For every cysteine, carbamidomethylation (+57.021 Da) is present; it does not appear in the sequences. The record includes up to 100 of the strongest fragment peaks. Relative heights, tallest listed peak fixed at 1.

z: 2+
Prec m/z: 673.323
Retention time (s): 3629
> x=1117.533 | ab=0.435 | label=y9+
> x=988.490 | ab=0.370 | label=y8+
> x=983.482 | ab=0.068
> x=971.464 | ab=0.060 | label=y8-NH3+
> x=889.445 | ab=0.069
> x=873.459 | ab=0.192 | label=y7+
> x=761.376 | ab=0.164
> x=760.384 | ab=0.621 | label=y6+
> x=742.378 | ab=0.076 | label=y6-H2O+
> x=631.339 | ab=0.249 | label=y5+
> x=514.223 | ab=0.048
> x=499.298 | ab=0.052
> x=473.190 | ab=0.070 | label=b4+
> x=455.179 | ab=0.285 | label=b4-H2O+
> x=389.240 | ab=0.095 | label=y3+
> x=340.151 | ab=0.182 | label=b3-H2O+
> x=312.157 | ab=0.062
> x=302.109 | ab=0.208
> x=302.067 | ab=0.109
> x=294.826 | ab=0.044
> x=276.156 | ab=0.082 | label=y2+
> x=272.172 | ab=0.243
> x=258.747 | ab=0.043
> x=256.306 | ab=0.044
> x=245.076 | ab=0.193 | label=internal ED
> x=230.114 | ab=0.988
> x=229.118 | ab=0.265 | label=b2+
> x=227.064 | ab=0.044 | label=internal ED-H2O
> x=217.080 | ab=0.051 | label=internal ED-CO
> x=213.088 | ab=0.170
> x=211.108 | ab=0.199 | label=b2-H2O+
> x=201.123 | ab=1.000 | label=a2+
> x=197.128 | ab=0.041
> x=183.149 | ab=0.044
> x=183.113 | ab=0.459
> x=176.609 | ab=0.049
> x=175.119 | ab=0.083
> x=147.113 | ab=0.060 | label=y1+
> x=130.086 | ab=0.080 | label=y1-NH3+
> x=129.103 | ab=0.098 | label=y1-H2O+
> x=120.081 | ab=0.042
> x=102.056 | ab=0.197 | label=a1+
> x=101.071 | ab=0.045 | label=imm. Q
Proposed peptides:
- EVEDIENQLEK - 90%
Elemental formula: C56H92N14O24
Monoisotopic mass: 1344.6409 Da
Share of listed intensity explained: 62%
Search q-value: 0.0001
Protein match: Multidrug ABC transporter ATP-binding protein (BSQ49_02970, A0A3Q8C8W1)
Protein positions: 580-590
Organism: Liquorilactobacillus hordei
Residues the ladder does not order: E1-V2, N7-Q8

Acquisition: The sample: organism: Liquorilactobacillus hordei; strain: TMW 1.1822; material: whole culture cells; treatment: none (single culture); time: 10 hour; medium: water kefir medium. Peptides were generated by digestion with trypsin. Mass spectrometer: Q Exactive HF. Fragmentation method: HCD.